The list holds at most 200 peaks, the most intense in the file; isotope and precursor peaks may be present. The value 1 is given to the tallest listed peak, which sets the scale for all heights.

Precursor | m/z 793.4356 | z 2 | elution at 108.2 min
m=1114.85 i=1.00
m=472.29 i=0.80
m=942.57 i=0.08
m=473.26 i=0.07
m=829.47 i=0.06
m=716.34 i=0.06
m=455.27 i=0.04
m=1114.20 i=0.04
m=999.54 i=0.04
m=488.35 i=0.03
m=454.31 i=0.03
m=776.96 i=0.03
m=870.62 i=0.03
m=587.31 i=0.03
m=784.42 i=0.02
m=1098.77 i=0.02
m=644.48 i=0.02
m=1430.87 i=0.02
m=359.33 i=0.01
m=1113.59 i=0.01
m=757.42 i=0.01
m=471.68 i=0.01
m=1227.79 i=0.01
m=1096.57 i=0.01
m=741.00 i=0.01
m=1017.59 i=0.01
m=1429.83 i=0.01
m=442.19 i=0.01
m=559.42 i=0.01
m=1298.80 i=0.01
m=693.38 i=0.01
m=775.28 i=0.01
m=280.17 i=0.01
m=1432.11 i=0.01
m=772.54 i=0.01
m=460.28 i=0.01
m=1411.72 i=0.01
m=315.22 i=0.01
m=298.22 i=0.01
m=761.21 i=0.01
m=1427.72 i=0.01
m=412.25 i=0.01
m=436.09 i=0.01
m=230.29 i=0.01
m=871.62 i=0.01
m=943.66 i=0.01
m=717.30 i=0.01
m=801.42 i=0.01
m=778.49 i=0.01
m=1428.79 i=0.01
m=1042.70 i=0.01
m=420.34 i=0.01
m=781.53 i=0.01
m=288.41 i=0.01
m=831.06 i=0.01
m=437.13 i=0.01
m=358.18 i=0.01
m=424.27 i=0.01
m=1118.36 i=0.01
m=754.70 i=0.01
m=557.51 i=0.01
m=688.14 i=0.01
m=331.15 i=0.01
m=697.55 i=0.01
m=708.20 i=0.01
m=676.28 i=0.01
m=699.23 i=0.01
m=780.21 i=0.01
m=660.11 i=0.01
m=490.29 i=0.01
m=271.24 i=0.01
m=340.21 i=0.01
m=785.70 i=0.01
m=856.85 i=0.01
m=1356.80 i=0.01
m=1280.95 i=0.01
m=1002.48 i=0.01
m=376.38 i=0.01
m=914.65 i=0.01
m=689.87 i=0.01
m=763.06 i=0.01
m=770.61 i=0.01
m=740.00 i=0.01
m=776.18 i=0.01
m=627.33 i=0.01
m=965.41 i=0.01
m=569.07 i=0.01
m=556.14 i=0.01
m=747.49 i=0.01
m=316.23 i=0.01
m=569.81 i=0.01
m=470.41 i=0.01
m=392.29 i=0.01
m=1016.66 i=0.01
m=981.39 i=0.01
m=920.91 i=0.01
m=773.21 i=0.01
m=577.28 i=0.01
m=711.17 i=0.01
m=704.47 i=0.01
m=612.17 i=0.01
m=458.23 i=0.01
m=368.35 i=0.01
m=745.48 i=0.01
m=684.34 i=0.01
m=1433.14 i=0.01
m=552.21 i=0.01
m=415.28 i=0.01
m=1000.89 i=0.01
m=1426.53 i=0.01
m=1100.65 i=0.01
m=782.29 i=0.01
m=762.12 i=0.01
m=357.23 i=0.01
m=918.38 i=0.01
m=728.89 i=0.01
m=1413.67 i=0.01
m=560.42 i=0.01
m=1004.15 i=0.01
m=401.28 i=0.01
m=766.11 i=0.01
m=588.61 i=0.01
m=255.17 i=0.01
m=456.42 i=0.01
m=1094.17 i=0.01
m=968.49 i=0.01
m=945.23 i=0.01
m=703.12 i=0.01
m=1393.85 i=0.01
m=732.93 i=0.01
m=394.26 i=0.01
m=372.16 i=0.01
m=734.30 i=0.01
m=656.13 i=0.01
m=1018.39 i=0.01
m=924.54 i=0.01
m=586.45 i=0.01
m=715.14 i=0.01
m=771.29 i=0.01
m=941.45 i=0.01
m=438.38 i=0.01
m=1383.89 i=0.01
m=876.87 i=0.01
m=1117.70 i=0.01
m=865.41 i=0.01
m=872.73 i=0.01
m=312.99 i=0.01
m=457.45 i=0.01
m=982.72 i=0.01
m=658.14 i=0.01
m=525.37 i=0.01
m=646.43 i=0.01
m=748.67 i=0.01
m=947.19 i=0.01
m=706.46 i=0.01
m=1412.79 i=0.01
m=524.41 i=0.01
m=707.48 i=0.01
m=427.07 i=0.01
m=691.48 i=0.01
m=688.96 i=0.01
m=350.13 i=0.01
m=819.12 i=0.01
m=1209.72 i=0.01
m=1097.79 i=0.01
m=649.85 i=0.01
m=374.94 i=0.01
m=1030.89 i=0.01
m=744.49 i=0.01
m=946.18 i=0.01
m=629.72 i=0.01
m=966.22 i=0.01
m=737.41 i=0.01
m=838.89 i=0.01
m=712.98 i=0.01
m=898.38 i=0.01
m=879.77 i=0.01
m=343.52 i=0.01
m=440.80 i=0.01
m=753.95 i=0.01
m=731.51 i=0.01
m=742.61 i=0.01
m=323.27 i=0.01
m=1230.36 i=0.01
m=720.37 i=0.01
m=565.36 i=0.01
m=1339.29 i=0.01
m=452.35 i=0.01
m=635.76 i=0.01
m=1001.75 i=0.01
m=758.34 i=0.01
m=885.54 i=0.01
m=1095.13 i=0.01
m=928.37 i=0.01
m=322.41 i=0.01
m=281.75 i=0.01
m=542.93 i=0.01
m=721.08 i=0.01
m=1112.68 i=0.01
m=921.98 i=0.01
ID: [+229.1629]-EEVELLGDPSLR
ID confidence: very strong
Theoretical neutral mass: 1584.8562 Da | Share of listed intensity explained: 76% | Cleavages seen: 5 of 11 | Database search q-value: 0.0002 | Protein: glutamate--tRNA ligase (PAPYR_6554, A0ABQ8UM84) | Protein positions: 695-706 | Organism: Paratrimastix pyriformis | Neutral mass: 1584.857 Da
Explained peaks: 472.29 y4 | 870.62 y8 | 1098.77 y10 +VE | 488.35 b2 +[+229.1629]-EE | 716.34 b4 +VE | 829.47 b5 +L | 942.57 b6 +L | 1114.85 b8 +GD | 454.31 y4-H2O | 455.27 y4-NH3 | 784.42 prec-H2O++ | 456.42 y4-NH3 M+1 | 473.26 y4 M+1 | 717.30 b4 M+1 | 871.62 y8 M+1 | 943.66 b6 M+1

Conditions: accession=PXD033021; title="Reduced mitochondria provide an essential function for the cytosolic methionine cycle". The material is from Paratrimastix pyriformis. The sample: material: cells; tmt channels: differential centrifugation subcellular fractions (LOPIT). Peptides were generated by digestion with trypsin. Fragmentation was carried out by CID, with Orbitrap Fusion as the instrument. Fragment masses are of low resolution, good to about 0.5 m/z.